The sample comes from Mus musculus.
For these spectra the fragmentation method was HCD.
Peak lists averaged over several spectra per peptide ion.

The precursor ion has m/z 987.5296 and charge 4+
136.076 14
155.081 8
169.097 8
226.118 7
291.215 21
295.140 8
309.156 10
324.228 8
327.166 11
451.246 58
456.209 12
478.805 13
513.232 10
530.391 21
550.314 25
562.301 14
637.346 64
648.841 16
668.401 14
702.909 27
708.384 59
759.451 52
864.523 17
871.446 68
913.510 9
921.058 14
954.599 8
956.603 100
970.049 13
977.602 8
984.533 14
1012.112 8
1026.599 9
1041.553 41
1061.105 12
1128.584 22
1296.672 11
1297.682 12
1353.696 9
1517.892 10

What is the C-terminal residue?
Lysine, symbol K.

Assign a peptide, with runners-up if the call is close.
[+144.1021]-K[+144.1021]LPLTDPGPQS[+79.9663]LPLLLSPTQEGPASGLYASVC[+57.0215]K[+144.1021]
How sure: confident, 99%
Alternatives: none found

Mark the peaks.
y1 at 291.215 | y2 at 451.246 | y3 at 550.314 | y4 at 637.346 | y5 at 708.384 | y6 at 871.446 | y7 at 984.533 | y8 at 1041.553 | y9 at 1128.584 | y11 at 1296.672 | y11^2 at 648.841 | y12 at 1353.696 | b2 at 530.391 | b6 at 956.603 | b6^2 at 478.805 | b10^2 at 668.401 | b14^2 at 913.510 | b15^2 at 970.049 | b16^2 at 1026.599 | b11-H3PO4^2 at 702.909 | b12-H3PO4 at 1517.892 | b12-H3PO4^2 at 759.451 | b14-H3PO4^2 at 864.523 | b15-H3PO4^2 at 921.058 | b16-H3PO4^2 at 977.602 | b17-H2O^2 at 1061.105 | int. PG at 155.081 | int. PA at 169.097 | int. PQ at 226.118 | int. PTQ-H2O at 309.156 | int. LPL at 324.228 | int. PTQ at 327.166 | int. PTQE at 456.209 | int. PTQEG at 513.232 | Imm-Y at 136.076 | y11 M+1 at 1297.682

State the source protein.
Docking protein 3 (Dok3, Q9QZK7), residues 298 to 330.